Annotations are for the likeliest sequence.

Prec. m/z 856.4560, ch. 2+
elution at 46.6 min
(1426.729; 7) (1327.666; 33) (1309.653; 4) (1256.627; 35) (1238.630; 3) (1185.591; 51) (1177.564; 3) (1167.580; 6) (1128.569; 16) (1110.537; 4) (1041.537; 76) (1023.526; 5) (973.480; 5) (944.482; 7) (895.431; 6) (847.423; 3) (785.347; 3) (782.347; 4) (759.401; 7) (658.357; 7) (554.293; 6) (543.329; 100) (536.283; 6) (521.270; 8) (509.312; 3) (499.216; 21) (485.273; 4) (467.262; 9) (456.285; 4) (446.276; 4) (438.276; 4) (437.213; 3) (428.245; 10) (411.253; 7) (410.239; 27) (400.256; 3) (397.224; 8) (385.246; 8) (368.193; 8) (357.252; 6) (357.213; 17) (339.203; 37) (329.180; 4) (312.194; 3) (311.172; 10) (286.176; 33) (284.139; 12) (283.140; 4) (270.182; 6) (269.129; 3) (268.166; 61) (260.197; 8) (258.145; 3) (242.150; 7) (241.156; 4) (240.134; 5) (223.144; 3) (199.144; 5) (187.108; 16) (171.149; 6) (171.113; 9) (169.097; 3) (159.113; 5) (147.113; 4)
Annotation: y1 at 147.113, y2 at 260.197, y3 at 446.276, y4 at 543.329, y5 at 658.357, y6 at 759.401, y8 at 944.482, y9 at 1041.537, y9++ at 521.270, y10 at 1128.569, y11 at 1185.591, y12 at 1256.627, y13 at 1327.666, y14 at 1426.729, b2 at 187.108, b3 at 286.176, b4 at 385.246, b5 at 456.285, y9-H2O at 1023.526, y11-H2O at 1167.580, y13-H2O at 1309.653, b2-H2O at 169.097, b3-H2O at 268.166, b5-H2O at 438.276, b6-H2O at 509.312, a2 at 159.113, a4 at 357.252, int. VA at 171.113, int. VV-CO at 171.149, int. VV at 199.144, int. VAA at 242.150, int. VVA at 270.182, int. PGQ at 283.140, int. PW at 284.139, int. SVVA at 357.213, int. PWL at 397.224, int. PGQTD at 499.216
Sequences that fit: {"VSVVAAGSPGQTDPWLK": 0.99}
Chemical formula: C77H122N20O24
Cleavages seen: 14 of 16
From protein: Branched-chain amino acid ABC transporter, amino acid-binding protein (FRAAL3527, Q0RJZ0)
Observed mass: 1710.897 Da

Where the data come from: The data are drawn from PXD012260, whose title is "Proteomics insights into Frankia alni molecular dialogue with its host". Source organism: Frankia alni ACN14a. Conditions of this sample: strain: ACN14a. The proteins underwent trypsin digestion. Mass spectrometer used: Q Exactive.